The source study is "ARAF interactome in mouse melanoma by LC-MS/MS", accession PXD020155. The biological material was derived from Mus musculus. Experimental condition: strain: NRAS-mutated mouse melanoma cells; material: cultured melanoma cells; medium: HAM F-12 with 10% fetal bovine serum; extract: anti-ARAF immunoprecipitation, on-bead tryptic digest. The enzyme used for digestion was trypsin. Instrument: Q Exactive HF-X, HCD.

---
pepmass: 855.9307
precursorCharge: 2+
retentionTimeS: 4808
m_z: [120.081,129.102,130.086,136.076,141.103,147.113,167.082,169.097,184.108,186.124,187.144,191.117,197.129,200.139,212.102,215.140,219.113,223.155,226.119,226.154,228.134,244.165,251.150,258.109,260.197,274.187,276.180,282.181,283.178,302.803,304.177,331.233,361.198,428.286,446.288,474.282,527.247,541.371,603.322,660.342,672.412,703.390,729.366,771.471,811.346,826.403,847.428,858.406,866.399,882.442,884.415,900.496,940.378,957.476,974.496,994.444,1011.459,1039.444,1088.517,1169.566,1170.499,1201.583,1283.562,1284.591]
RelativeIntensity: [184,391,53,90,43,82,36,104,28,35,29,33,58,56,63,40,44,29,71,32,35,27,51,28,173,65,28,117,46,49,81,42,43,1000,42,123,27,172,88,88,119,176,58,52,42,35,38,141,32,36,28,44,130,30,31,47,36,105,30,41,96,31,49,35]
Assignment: RFGLEGC(+47.98)EVMIPALK [good, 90%]
Calculated monoisotopic mass: 1709.8481 Da
Cleavages seen: 13 of 14
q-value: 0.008
Stretches of unproven order: R1-F2
Annotation: 147.113 = y1, 260.197 = y2, 331.233 = y3, 428.286 = y4, 541.371 = y5, 672.412 = y6, 771.471 = y7, 304.177 = b2, 361.198 = b3, 474.282 = b4, 603.322 = b5, 660.342 = b6, 811.346 = b7, 940.378 = b8, 1039.444 = b9, 1170.499 = b10, 1283.562 = b11, 129.102 = y1-H2O, 130.086 = y1-NH3, 276.180 = a2, 446.288 = a4, 1011.459 = a9, 847.428 = parent-NH3(2+), 141.103 = int PA-CO, 169.097 = int PA, 282.181 = int IPA, 120.081 = Imm-F